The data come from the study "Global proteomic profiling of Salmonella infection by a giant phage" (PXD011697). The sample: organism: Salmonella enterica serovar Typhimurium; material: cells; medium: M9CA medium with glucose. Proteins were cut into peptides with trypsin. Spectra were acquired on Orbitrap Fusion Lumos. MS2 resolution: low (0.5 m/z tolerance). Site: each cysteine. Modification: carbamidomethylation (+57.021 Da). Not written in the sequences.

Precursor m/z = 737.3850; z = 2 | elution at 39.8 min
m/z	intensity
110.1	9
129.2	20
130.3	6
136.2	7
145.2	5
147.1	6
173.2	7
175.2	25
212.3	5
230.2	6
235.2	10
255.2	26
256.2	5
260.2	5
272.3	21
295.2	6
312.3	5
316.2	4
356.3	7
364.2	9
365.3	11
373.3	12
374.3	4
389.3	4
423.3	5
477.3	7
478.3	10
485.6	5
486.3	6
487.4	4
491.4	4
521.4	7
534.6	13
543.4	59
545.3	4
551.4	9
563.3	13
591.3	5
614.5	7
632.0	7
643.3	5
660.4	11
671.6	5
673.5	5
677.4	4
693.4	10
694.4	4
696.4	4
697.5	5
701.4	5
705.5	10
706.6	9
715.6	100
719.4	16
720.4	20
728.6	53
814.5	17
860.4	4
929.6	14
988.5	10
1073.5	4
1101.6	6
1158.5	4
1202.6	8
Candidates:
1) ATTDRDVTQLTPR (confidence 99%)
PTMs: none; Calculated monoisotopic mass: 1472.7583 Da; Mass error: -1.9 ppm; Matched intensity: 61%; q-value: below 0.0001; Measured neutral mass: 1472.755 Da
Matched peaks:
145.2,a2+
173.2,b2+
175.2,y1+
255.2,y2-NH3+
272.3,y2+
356.3,y3-NH3+
373.3,y3+
389.3,b4+
486.3,y4+
534.6,y9-H2O++
543.4,y9++
545.3,b5+
551.4,b10++
614.5,y5+
643.3,b6-NH3+
660.4,b6+
697.5,y6-H2O+
715.6,y6+
728.6,precursor-H2O++
814.5,y7+
860.4,b8+
929.6,y8+
988.5,b9+
1101.6,b10+
1202.6,b11+